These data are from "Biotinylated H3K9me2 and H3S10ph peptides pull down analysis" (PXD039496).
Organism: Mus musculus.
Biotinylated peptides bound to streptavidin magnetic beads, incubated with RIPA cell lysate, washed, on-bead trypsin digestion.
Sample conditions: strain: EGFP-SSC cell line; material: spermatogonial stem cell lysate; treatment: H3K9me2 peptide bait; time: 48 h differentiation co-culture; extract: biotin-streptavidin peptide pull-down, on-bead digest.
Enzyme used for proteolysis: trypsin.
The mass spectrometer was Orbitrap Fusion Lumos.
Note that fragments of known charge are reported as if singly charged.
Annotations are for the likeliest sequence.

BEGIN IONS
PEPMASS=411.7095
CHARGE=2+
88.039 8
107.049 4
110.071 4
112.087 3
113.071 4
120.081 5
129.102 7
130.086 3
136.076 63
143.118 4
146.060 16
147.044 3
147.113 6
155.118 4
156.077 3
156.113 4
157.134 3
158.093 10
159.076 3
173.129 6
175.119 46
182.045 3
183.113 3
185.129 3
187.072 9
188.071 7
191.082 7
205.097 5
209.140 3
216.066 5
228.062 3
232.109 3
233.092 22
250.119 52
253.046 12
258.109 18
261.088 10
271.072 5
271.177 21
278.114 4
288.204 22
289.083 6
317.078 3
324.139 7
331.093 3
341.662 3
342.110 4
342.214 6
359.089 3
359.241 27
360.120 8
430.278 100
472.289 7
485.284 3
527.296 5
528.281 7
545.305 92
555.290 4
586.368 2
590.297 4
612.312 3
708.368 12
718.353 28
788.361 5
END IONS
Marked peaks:
175.119,y1 +R
288.204,y2 +L
359.241,y3 +A
430.278,y4 +A
545.305,y5 +D
708.368,y6 +Y
278.114,b2 +NY
158.093,y1-NH3
271.177,y2-NH3
342.214,y3-NH3
527.296,y5-H2O
528.281,y5-NH3
261.088,b2-NH3
250.119,a2
157.134,int AL-CO
159.076,int DA-CO
185.129,int AL
187.072,int DA
258.109,int DAA
88.039,Imm-D
112.087,Imm-R-NH3
136.076,Imm-Y
Interpretation: NYDAALR
ID confidence: 99%
Could also be: none close
Mods: none
Formula: C35H55N11O12
Bonds covered: 6 of 6
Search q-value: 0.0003
Source protein: U3 small nucleolar RNA-associated protein 4 homolog (Utp4, Q8R2N2)
Position in protein: 322-328
Order not fixed by the main ion series: none